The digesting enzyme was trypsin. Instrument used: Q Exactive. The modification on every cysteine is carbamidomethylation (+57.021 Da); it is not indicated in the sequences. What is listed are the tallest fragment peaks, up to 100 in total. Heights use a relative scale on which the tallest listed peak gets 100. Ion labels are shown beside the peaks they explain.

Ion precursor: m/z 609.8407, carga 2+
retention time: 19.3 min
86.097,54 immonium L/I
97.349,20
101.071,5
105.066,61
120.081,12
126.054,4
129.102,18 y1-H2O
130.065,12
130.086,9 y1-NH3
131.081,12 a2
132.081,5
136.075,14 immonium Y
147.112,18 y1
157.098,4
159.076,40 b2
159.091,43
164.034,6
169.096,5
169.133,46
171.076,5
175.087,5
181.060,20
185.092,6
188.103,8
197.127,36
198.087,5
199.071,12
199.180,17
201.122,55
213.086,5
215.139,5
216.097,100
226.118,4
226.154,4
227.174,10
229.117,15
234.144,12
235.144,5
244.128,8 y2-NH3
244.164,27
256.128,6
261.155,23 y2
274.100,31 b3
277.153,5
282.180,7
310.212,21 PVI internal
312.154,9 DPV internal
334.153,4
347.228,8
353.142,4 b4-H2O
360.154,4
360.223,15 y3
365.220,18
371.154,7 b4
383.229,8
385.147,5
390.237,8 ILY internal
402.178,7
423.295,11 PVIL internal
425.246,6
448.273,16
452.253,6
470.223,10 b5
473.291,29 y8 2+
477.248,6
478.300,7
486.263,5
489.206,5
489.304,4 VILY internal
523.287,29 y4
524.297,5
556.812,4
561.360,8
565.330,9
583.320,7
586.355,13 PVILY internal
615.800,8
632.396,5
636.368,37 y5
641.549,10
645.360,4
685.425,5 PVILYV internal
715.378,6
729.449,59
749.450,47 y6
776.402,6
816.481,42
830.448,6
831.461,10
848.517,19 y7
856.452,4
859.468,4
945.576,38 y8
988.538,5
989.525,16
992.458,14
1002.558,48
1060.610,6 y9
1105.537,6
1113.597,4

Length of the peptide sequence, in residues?
Peptide length = 11 residues.

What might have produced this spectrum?
TGDPVILYVNK
Confidence: 0.99